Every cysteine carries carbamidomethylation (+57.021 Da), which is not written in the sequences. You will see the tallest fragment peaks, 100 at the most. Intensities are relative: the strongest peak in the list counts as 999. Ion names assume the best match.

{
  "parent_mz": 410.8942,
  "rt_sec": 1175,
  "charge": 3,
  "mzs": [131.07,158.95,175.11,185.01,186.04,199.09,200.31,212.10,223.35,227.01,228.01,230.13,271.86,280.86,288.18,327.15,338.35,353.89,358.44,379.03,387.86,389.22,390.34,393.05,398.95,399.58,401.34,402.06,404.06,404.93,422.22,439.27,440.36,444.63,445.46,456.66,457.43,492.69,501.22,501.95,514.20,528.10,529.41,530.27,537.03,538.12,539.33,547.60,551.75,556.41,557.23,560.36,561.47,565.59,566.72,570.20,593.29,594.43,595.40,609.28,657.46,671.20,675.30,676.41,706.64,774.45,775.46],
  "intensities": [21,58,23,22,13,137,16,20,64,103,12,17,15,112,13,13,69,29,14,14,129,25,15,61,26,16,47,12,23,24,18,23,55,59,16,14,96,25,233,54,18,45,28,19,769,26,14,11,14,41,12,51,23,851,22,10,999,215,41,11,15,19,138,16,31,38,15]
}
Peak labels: 560.36 -> y_6, 280.86 -> y_6(2+), 501.95 -> y_11(2+), 561.47 -> y_6 M+1
Assignment: LDAVGNTTAAIGK
Match confidence: 0.90
PTMs: none
Monoisotopic mass: 1229.6616 Da
Mass error: -0.6 ppm
Explained intensity: 5%

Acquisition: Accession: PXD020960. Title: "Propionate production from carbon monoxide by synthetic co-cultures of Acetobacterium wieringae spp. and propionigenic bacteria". Species in the dataset: Acetobacterium wieringae and Anaerotignum neopropionicum DSM 3847. Conditions of this sample: strain: Acetobacterium wieringae strain JM + Anaerotignum neopropionicum DSM 3847; material: cell pellet; treatment: carbon monoxide with 20 mM acetate; medium: basal medium with 1 mM formate, 0.1 g/L yeast extract, 20 mM acetate, CO/N2/CO2 (50:30:20) headspace; time: day 15; extract: SDS lysate, in-gel trypsin digest; fraction: gel slice 3. Digestion was done with trypsin. Instrument = LTQ Orbitrap; fragmentation = CID. Fragment masses are of low resolution, good to about 0.5 m/z.